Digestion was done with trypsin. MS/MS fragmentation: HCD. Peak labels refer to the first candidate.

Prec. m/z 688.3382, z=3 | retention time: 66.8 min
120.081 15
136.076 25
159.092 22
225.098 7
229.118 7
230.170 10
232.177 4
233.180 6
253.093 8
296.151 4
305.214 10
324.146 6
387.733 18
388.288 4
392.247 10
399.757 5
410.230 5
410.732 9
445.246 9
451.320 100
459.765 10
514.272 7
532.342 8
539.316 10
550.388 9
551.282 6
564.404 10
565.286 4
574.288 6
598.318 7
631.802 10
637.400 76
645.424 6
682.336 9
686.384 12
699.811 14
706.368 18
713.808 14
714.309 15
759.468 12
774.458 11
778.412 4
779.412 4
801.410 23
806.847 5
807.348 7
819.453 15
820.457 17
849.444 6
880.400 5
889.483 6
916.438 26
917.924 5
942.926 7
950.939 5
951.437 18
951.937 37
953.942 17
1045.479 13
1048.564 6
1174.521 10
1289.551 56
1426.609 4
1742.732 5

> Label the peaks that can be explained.
120.081: F immonium
159.092: W immonium
225.098: int(DH-CO)
253.093: int(DH)
296.151: int(HW-CO)
305.214: tag ion
324.146: int(HW)
387.733: y3(2+)
392.247: b1
445.246: y4(2+)
451.320: y1
539.316: b2
565.286: y6-H2O(2+)
574.288: y6(2+)
631.802: y7(2+)
637.400: y2
682.336: precursor-H2O(3+)
686.384: b3
713.808: b9(2+)
714.309: b9(2+) 13C
774.458: y3
801.410: b4
806.847: b10(2+)
807.348: b10(2+) 13C
889.483: y4
916.438: b5
1045.479: b6
1174.521: b7
1289.551: b8
1426.609: b9

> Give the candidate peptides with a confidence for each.
1. [TMTpro]-SFFDDEEDHWK[TMTpro]	almost certain

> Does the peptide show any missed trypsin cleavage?
None were missed.